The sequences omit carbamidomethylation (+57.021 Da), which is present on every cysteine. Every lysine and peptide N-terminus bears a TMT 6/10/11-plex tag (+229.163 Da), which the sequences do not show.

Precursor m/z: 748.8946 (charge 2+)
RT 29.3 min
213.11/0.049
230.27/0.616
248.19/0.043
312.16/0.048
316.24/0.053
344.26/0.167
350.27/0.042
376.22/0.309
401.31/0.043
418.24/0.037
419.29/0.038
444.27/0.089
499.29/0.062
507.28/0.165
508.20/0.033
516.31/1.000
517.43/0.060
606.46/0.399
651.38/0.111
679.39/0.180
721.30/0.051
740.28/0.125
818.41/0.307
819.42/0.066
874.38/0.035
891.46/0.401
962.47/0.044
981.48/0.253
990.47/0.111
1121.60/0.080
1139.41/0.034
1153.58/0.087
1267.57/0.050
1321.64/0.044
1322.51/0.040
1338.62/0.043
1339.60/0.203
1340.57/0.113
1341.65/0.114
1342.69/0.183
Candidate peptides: {"NGDYPDVMK": "99%"}
Elemental formula: C60[13C]8H107N13[15N]2O20S
Theoretical neutral mass: 1495.7747 Da
Error: -0.0 ppm
Matched intensity: 68%
Cleavages seen: 8 of 8
From protein: Lactase/phlorizin hydrolase (Lct, F8VPT3)
Location: 1164-1172
Observed mass: 1495.775 Da
Peak labels:
213.11/0.049 ?
230.27/0.616 ?
248.19/0.043 ?
312.16/0.048 ?
316.24/0.053 a1
344.26/0.167 b1
350.27/0.042 ?
376.22/0.309 y1
401.31/0.043 b2
418.24/0.037 ?
419.29/0.038 ?
444.27/0.089 ?
499.29/0.062 b3-NH3
507.28/0.165 y2
508.20/0.033 y2 iso1
516.31/1.000 b3
517.43/0.060 b3 iso1
606.46/0.399 y3
651.38/0.111 a4
679.39/0.180 b4
721.30/0.051 y4
740.28/0.125 ?
818.41/0.307 y5
819.42/0.066 y5 iso1
874.38/0.035 b6-NH3
891.46/0.401 b6
962.47/0.044 a7
981.48/0.253 y6
990.47/0.111 b7
1121.60/0.080 b8
1139.41/0.034 ?
1153.58/0.087 y8
1267.57/0.050 ?
1321.64/0.044 ?
1322.51/0.040 ?
1338.62/0.043 ?
1339.60/0.203 ?
1340.57/0.113 ?
1341.65/0.114 ?
1342.69/0.183 ?

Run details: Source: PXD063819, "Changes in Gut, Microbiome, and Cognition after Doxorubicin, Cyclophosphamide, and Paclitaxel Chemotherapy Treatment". The sample under study is from Mus musculus. Protease: trypsin. Spectra were acquired on Orbitrap Eclipse. Fragments were measured at unit resolution, so match them within 0.5 m/z.